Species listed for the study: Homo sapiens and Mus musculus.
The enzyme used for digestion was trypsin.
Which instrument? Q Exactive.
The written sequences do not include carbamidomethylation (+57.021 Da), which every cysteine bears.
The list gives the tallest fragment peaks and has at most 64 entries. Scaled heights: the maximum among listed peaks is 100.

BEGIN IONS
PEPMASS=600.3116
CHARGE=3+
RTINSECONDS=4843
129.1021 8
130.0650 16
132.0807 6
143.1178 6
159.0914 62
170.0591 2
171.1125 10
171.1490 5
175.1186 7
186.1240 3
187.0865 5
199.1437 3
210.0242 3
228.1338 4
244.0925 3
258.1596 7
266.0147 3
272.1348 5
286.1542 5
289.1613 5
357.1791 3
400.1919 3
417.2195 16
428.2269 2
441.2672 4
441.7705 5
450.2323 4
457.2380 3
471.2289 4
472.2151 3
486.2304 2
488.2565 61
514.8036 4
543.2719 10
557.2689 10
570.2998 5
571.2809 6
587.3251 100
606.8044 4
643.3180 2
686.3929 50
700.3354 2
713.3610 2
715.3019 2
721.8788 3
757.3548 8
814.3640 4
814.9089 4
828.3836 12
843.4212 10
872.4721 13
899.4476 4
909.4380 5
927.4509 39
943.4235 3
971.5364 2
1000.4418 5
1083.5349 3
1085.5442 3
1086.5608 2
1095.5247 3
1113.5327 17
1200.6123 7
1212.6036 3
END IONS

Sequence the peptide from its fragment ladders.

Converting the precursor at m/z 600.3116 (3+) to neutral mass gives 1797.913 Da.

The y-ion series, read from the C-terminus, with a start of 19.018 (water plus a proton):
y1 175.1186: +156.1008 = R
y2 289.1613: +114.0427 = N
y3 417.2195: +128.0582 = Q
y4 488.2565: +71.0370 = A
y5 587.3251: +99.0686 = V
y6 686.3929: +99.0678 = V
y7 872.4721: +186.0792 = W
y8 971.5364: +99.0643 = V
y9 1086.5608: +115.0244 = D
y 1200.6123: +114.0515 = possibly N, or G + G
Remaining mass between the last y ion and MH+: 598.31 = a gap of unknown composition

Take a proton (1.007) as the start and read the b series from the N-terminus:
b2 171.1125: +170.1052 = maybe A + V, or G + L/I; order not shown
b3 228.1338: +57.0213 = G
b4 357.1791: +129.0453 = E
b 713.3610: +356.1819 = a gap of unknown composition
b 828.3836: +115.0226 = D
b 927.4509: +99.0673 = V
b 1113.5327: +186.0818 = W
b 1212.6036: +99.0709 = V

Joining the ladders at b 357.1791 and y 1200.6123: 242.14 = maybe E + L/I, or K + N; order not shown

These steps get as far as [gap 170.1052]GE[gap 242.14][gap 114.0515]DVWVVAQNR, leaving the gaps open.

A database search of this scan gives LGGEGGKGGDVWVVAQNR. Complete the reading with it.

170.1052 Da is LG, whose residues add up to 170.106.
242.14 Da is GGK, whose residues add up to 242.138.
114.0515 Da is GG, whose residues add up to 114.043.
Whole peptide: calculated 1797.912 Da, measured 1797.913.

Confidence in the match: 0.99
Fragment matches:
* 175.1186 = y1
* 289.1613 = y2
* 417.2195 = y3
* 488.2565 = y4
* 587.3251 = y5
* 686.3929 = y6
* 872.4721 = y7
* 971.5364 = y8
* 1086.5608 = y9
* 1200.6123 = y11
* 721.8788 = y14^2
* 814.9089 = y16^2
* 843.4212 = y17^2
* 171.1125 = b2
* 228.1338 = b3
* 357.1791 = b4
* 713.3610 = b9
* 828.3836 = b10
* 927.4509 = b11
* 1113.5327 = b12
* 557.2689 = b12^2
* 1212.6036 = b13
* 606.8044 = b13^2
* 272.1348 = y2-17
* 400.1919 = y3-17
* 570.2998 = y5-17
* 428.2269 = y7-17^2
* 909.4380 = b11-18
* 1095.5247 = b12-18
* 143.1178 = a2
* 171.1490 = internal-VV-28
* 186.1240 = internal-GK
* 199.1437 = internal-VV
* 244.0925 = internal-GGE
* 258.1596 = internal-VW-28
* 286.1542 = internal-VW
* 159.0914 = Imm-W